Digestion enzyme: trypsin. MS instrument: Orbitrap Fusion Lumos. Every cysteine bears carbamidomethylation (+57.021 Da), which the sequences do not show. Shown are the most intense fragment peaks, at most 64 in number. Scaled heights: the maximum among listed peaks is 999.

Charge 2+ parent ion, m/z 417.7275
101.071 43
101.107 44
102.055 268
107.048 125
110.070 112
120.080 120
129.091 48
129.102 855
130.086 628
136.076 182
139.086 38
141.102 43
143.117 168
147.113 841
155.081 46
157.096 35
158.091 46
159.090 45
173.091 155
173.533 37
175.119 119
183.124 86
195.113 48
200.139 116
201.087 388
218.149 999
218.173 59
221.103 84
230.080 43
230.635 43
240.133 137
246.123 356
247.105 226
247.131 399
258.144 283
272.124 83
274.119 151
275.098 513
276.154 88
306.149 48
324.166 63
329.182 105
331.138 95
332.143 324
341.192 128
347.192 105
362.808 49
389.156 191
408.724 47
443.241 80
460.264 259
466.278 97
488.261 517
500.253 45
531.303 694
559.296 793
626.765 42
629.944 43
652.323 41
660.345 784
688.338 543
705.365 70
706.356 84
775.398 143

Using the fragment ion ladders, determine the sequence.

The precursor ion (m/z 417.7275, charge 2+) has a neutral mass of 833.440 Da.

Beginning at water plus a proton (19.018), read the y ions from the C-terminus:
y1 147.113: +128.095 = K
y2 276.154: +129.041 = E
y3 347.192: +71.038 = A
y? 706.356: +359.164 = an unread stretch
From the final y ion to the full peptide (MH+): 128.09 = K

b-ion series, N-terminus onward, starting at 1.007 (a proton):
b2 200.139: +199.132 = a gap consistent with A + K
b4 488.261: +288.122 = a gap consistent with C(+57.02) + K
b5 559.296: +71.035 = A
b6 688.338: +129.042 = E
Taking water and the last b ion from MH+ leaves 128.10 = K

Between the cleavages of b 200.139 and y 706.356, by the precursor mass: 71.04 = A

Together the steps give KA[288.122]AEK, with each open stretch written as its mass.

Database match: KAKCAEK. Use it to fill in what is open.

The gap of 288.122 is KC[Carbamidomethyl], calculated 288.126.
Peptide mass: 833.443 Da (calculated).

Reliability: 0.95
Assignments: y1 (147.113) | y2 (276.154) | y3 (347.192) | y6 (706.356) | b2 (200.139) | b4 (488.261) | b5 (559.296) | b6 (688.338) | y1-H2O (129.102) | y1-NH3 (130.086) | y2-H2O (258.144) | y3-H2O (329.182) | a1 (101.107) | a5 (531.303) | a6 (660.345) | precursor-H2O++ (408.724) | immonium E (102.055)